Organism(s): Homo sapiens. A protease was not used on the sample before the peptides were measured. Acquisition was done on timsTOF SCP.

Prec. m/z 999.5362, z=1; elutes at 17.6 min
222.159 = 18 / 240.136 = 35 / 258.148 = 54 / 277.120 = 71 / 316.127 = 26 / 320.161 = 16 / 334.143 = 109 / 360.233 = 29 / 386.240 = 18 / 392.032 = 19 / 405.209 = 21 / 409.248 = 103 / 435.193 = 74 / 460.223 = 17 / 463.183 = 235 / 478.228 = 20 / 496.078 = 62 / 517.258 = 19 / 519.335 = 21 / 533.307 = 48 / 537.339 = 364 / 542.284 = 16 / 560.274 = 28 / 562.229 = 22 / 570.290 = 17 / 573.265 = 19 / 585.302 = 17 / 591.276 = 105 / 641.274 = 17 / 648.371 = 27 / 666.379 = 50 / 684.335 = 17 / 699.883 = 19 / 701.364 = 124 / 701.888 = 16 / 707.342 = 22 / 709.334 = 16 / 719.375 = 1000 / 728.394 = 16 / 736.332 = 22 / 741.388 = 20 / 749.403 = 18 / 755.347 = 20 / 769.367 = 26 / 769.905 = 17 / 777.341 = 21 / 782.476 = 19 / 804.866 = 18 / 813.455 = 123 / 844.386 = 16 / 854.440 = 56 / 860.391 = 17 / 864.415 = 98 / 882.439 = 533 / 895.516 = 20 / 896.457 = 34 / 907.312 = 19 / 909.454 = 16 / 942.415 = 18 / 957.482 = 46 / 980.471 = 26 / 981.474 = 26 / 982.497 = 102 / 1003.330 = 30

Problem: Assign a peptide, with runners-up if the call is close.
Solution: GEFEKKYV
Match confidence: high, 90%
Not ruled out: none

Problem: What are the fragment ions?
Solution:
409.248 → y3
537.339 → y4
666.379 → y5
813.455 → y6
334.143 → b3
463.183 → b4
591.276 → b5
719.375 → b6
882.439 → b7
519.335 → y4-H2O
648.371 → y5-H2O
573.265 → b5-H2O
701.364 → b6-H2O
864.415 → b7-H2O
435.193 → a4
854.440 → a7
982.497 → p-NH3
240.136 → internal EK-H2O
258.148 → internal EK
277.120 → internal EF
386.240 → internal EKK
405.209 → internal FEK
533.307 → internal FEKK

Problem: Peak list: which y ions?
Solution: y3, y4, y5 and y6.

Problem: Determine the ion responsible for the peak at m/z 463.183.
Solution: The peak at m/z 463.183 is assigned to b4, which represents the first 4 residues (GEFE), charge 1+.

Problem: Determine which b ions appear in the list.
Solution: b3, b4, b5, b6 and b7.